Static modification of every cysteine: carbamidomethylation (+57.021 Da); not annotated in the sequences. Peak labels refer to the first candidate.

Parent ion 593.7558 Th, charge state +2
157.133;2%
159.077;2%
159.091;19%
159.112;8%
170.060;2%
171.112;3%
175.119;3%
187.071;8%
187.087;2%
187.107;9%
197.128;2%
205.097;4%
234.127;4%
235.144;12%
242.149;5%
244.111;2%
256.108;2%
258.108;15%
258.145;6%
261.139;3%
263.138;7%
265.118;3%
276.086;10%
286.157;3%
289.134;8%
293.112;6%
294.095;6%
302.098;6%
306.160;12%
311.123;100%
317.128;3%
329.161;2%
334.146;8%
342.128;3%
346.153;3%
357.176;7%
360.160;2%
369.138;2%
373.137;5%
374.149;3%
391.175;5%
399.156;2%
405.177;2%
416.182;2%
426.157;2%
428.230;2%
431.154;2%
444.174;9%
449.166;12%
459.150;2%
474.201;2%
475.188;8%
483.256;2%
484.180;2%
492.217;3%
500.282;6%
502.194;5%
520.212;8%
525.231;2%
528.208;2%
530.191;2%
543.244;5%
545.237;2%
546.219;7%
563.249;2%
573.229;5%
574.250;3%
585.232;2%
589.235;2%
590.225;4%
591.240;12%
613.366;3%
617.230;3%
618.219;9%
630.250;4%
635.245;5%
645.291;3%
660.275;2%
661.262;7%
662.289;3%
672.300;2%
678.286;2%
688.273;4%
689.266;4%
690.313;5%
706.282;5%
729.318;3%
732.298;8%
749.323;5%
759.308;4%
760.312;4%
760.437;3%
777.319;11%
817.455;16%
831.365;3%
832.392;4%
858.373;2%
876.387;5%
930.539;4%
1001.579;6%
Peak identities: 311.123: y2 +YE, 391.175: b3 +WFG, 635.245: b5 +ED, 706.282: b6 +A, 777.319: b7 +A, 876.387: b8 +V, 293.112: y2-H2O, 617.230: b5-H2O, 688.273: b6-H2O, 759.308: b7-H2O, 858.373: b8-H2O, 306.160: a2, 678.286: a6, 749.323: a7, 242.149: int AAV, 258.108: int DAA, 302.098: int GED, 357.176: int DAAV, 373.137: int GEDA, 449.166: int FGED, 159.091: W immonium
Call: WFGEDAAVYE - secure
Mods: none
Intensity explained: 41%
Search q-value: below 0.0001
Organism: Ruegeria pomeroyi
Measured neutral mass: 1185.497 Da
Residues whose order the peaks leave open: W1-G3, E4-D5, Y9-E10
Likely also present: SVALGFLPVER (2+), giving 175.119: y1, 187.107: b2, 258.145: b3, 500.282: y4, 613.366: y5, 760.437: y6, 817.455: y7, 930.539: y8, 1001.579: y9

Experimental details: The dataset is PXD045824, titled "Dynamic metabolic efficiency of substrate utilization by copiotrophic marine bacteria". Organisms in this study: Alteromonas macleodii and Ruegeria pomeroyi DSS-3. Sample conditions: strain: DSS-3; material: cells; medium: acetate. Peptides were produced with trypsin as the protease. The mass spectrometer used for acquisition was Orbitrap Fusion.